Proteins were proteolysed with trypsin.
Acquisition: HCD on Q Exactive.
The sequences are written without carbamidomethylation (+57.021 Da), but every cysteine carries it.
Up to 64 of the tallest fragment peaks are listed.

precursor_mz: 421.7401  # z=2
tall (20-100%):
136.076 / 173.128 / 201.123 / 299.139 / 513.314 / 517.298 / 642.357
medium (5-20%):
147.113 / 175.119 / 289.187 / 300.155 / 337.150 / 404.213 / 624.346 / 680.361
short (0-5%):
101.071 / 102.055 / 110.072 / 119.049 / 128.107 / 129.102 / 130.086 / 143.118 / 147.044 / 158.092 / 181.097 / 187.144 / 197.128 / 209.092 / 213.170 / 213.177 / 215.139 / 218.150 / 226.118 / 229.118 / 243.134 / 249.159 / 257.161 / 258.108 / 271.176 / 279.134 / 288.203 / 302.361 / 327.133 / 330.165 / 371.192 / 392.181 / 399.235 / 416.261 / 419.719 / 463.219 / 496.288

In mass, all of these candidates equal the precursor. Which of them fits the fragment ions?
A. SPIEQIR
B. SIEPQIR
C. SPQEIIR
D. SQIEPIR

Choice B, SIEPQIR.

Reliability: 98%
What each peak is:
175.12  y1
288.20  y2
416.26  y3
513.31  y4
257.16  y4++
642.36  y5
201.12  b2
330.17  b3
158.09  y1-NH3
271.18  y2-NH3
399.24  y3-NH3
496.29  y4-NH3
624.35  y5-H2O
173.13  a2
215.14  internal IE-CO
226.12  internal PQ
243.13  internal IE
101.07  Q immonium
102.06  E immonium